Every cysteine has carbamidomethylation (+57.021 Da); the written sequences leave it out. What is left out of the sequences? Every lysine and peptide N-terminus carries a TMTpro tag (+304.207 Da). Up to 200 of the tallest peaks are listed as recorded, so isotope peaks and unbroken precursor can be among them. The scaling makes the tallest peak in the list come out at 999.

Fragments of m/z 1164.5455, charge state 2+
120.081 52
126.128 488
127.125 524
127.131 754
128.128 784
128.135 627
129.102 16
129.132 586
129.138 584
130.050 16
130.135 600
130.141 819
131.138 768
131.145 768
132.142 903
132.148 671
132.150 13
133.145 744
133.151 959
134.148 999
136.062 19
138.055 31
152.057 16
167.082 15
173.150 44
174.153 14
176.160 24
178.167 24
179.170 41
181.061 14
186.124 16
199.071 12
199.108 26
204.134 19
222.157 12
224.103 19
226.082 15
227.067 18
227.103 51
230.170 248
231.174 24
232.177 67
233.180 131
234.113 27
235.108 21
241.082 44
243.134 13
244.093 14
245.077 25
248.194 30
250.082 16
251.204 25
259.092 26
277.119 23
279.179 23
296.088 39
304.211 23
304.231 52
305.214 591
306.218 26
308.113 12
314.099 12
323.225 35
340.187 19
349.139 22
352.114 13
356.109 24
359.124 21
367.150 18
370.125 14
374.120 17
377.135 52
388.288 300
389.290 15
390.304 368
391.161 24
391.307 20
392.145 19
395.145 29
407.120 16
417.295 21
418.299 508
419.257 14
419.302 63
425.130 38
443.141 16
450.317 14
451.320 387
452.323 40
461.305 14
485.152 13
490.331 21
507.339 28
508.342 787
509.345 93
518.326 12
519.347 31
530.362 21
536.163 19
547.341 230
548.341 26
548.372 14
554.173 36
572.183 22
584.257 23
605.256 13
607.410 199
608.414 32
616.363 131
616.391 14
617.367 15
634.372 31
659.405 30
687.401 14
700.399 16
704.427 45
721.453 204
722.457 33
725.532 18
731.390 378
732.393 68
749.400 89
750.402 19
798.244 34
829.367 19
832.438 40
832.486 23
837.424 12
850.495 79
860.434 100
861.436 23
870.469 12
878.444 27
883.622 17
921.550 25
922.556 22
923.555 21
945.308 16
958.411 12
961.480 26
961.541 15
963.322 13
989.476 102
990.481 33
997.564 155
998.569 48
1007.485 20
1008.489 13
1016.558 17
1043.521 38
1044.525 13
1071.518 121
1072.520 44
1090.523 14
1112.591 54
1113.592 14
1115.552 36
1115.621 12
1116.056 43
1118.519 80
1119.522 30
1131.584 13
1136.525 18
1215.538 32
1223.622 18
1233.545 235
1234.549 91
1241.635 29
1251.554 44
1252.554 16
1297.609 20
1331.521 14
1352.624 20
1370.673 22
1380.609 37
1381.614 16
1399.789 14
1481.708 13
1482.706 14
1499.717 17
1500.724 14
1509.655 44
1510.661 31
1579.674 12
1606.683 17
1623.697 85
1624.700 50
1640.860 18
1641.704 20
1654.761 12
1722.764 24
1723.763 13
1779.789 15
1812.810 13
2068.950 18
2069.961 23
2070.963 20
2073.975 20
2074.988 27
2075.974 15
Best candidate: IES[+79.9663]DEEEDFENVKG - 50% or IES[+79.9663]DEEEDFENKVG - 25%
These differ by one swap of neighbours.
Peak annotations (top candidate):
120.081 imm(F)
126.128 tag reporter
127.125 tag reporter
127.131 tag reporter
128.128 tag reporter
128.135 tag reporter
129.132 tag reporter
129.138 tag reporter
130.135 tag reporter
130.141 tag reporter
131.138 tag reporter
131.145 tag reporter
132.142 tag reporter
132.148 tag reporter
132.150 tag reporter
133.145 tag reporter
133.151 tag reporter
134.148 tag reporter
226.082 int(EN-H2O)
227.067 int(DE-H2O)
241.082 int(EE-H2O)
244.093 int(EN)
245.077 int(DE)
259.092 int(EE)
277.119 int(FE)
305.214 whole tag
306.218 whole tag 13C
356.109 int(DEE-H2O)
374.120 int(DEE)
390.304 a1
391.161 int(FEN)
391.307 a1 13C
392.145 int(EDF)
418.299 b1
419.302 b1 13C
490.331 y2-H2O
508.342 y2
509.345 y2 13C
519.347 a2
547.341 b2
548.341 b2 13C
607.410 y3
608.414 y3 13C
616.363 b3-H3PO4
617.367 b3-H3PO4 13C
704.427 y4-NH3
721.453 y4
722.457 y4 13C
731.390 b4-H3PO4
732.393 b4-H3PO4 13C
829.367 b4
832.486 y5-H2O
850.495 y5
860.434 b5-H3PO4
861.436 b5-H3PO4 13C
958.411 b5
989.476 b6-H3PO4
990.481 b6-H3PO4 13C
997.564 y6
998.569 y6 13C
1112.591 y7
1113.592 y7 13C
1115.552 p-H3PO4(2+)
1116.056 p-H3PO4(2+) 13C
1118.519 b7-H3PO4
1119.522 b7-H3PO4 13C
1223.622 y8-H2O
1233.545 b8-H3PO4
1234.549 b8-H3PO4 13C
1241.635 y8
1331.521 b8
1370.673 y9
1380.609 b9-H3PO4
1381.614 b9-H3PO4 13C
1481.708 y10-H2O
1482.706 y10-NH3
1499.717 y10
1500.724 y10 13C
1509.655 b10-H3PO4
1510.661 b10-H3PO4 13C
1623.697 b11-H3PO4
1624.700 b11-H3PO4 13C
1722.764 b12-H3PO4
1723.763 b12-H3PO4 13C
1812.810 y13-H3PO4

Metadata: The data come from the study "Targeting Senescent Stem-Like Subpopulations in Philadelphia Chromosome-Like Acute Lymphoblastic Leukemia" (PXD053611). The biological source of the sample is Mus musculus. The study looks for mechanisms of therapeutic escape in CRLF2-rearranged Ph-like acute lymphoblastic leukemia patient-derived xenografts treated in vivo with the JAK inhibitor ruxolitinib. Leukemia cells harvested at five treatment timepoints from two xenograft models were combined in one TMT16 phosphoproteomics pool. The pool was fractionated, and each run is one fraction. Experimental condition: run type: fraction series; material: leukemia cells from xenograft; health: CRLF2-rearranged Ph-like B-cell acute lymphoblastic leukemia; treatment: ruxolitinib in vivo; extract: TiO2 phosphopeptide enrichment; mixed channels: ruxolitinib 0, 3, 7, 28, 56 days in two xenograft models; fraction: 6. Cleaved with trypsin. Recorded with HCD fragmentation (instrument: Q Exactive HF).